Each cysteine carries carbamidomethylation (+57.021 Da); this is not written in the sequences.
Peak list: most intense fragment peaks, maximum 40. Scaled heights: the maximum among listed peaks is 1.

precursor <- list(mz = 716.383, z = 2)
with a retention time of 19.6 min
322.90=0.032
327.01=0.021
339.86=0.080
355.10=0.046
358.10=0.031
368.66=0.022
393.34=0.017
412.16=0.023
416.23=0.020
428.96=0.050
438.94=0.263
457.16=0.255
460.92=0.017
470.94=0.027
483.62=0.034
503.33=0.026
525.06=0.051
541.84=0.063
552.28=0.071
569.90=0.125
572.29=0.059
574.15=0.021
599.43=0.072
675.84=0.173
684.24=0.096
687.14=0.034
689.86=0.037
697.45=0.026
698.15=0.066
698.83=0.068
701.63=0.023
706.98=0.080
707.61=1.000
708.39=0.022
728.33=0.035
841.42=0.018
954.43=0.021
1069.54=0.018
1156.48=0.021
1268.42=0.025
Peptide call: QM[Oxidation]SDLLEPQKVK (prob. 99%)
Molecular formula: C61H106N16O21S; Calculated monoisotopic mass: 1430.7439 Da; Matched intensity: 39%; Bonds covered: 2 of 11; From protein: ATPase subunit of ABC transporter with duplicated ATPase domains (C8U37_1239, A0A2T5IBQ4); Residues: 152-163; Taxon: Trichococcus patagoniensis; Neutral mass: 1430.751 Da; Order not fixed by the main ion series: Q1-L6, P8-K12
Explained peaks:
  599.43 y5
  728.33 y6
  569.90 y10-H2O^2
  574.15 b5-NH3
  707.61 precursor-H2O^2

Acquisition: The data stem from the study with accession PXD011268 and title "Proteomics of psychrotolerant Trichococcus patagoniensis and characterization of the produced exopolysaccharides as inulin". The specimen is from Trichococcus patagoniensis. The sample: strain: DSM 18806T; material: cells; treatment: growth at 30 °C; extract: French press lysate, in-gel tryptic digest; fraction: gel slice b. Proteins were digested with trypsin. The measurements used LTQ Orbitrap as the mass spectrometer and CID for fragmentation. Fragment masses are of low resolution, good to about 0.5 m/z.